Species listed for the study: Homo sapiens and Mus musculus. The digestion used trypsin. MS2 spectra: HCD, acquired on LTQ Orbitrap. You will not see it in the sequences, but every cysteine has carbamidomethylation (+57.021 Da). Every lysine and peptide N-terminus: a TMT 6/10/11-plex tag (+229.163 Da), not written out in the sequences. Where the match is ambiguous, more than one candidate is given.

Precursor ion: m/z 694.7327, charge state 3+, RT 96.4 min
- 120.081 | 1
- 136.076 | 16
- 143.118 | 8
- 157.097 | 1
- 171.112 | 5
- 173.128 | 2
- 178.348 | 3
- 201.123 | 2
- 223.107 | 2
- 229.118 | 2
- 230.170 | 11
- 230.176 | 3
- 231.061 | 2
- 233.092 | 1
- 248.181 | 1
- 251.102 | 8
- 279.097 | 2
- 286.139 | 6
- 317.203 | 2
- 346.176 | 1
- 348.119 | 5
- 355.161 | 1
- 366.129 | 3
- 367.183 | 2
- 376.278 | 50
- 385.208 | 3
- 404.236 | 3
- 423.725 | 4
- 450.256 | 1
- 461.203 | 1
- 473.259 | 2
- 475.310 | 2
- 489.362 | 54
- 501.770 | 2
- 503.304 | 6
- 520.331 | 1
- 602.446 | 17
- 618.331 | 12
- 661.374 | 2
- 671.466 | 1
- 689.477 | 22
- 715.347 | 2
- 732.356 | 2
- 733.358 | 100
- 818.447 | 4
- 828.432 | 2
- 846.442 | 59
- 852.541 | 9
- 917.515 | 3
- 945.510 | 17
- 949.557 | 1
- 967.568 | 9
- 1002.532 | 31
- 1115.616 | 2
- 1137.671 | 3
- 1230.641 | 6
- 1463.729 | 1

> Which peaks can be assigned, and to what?
733.36 is b5, 846.44 is b6, 489.36 is y2, 376.28 is y1, 1002.53 is b8, 689.48 is y4, 945.51 is b7, 602.45 is y3, 136.08 is Imm-Y, 618.33 is b4, 230.17 is tag ion, 852.54 is y5, 967.57 is y6, 251.10 is internal-YS, 143.12 is internal-GI-CO, 1230.64 is b10, 503.30 is b3, 286.14 is internal-GID, 348.12 is internal-DYS-H2O, 171.11 is internal-GI, 818.45 is a6, 404.24 is b2, 917.52 is a7, 1137.67 is y8, 385.21 is internal-DLVG, 366.13 is internal-DYS, 229.12 is internal-DL, 279.10 is internal-DY, 715.35 is b5-H2O, 1115.62 is b9, 201.12 is internal-SL, 231.06 is internal-DD, 173.13 is internal-SL-CO, 828.43 is b6-H2O, 223.11 is internal-YS-CO, 475.31 is a3, 317.20 is b1, 233.09 is internal-YS-H2O, 671.47 is y4-H2O, 157.10 is internal-VG, 949.56 is y6-H2O

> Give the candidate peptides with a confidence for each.
SSVDDLVGIDYSLLK
Reliability: high, 90%

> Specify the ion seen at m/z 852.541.
The identity of the m/z 852.541 peak is y5: the last 5 residues (YSLLK), charge 1+.

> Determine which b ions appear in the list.
b1, b2, b3, b4, b5, b6, b7, b8, b9 and b10.